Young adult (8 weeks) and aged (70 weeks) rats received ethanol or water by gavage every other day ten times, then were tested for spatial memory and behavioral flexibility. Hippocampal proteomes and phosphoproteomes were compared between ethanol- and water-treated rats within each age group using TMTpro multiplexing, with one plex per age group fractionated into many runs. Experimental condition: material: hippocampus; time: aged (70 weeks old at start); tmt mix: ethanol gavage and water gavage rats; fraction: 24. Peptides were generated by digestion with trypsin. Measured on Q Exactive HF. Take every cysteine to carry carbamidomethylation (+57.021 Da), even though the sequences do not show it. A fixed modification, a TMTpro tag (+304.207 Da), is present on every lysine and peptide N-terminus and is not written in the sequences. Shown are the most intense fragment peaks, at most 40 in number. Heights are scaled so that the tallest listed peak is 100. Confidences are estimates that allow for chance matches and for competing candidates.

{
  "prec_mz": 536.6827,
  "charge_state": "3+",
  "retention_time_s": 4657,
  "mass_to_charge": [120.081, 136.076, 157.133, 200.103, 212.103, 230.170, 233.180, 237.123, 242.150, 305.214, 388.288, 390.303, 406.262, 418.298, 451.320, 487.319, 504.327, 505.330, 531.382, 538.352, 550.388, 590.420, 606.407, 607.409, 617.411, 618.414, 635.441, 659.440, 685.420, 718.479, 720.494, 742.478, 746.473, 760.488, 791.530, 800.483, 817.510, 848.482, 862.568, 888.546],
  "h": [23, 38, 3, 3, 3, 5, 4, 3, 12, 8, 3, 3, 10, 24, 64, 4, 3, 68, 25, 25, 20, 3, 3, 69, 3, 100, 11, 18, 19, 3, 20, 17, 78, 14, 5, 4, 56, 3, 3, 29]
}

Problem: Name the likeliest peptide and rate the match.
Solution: TVLQAALGVK
Est. probability: 0.99
Lower-ranked matches: n/a

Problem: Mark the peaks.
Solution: 451.320 is y1; 550.388 is y2; 607.409 is y3; 720.494 is y4; 791.530 is y5; 862.568 is y6; 406.262 is b1; 505.330 is b2; 618.414 is b3; 746.473 is b4; 817.510 is b5; 888.546 is b6; 487.319 is b2-H2O; 800.483 is b5-NH3; 590.420 is a3; 718.479 is a4; 200.103 is QA internal; 242.150 is LQ internal; 305.214 is tag ion

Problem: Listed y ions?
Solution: y1, y2, y3, y4, y5 and y6.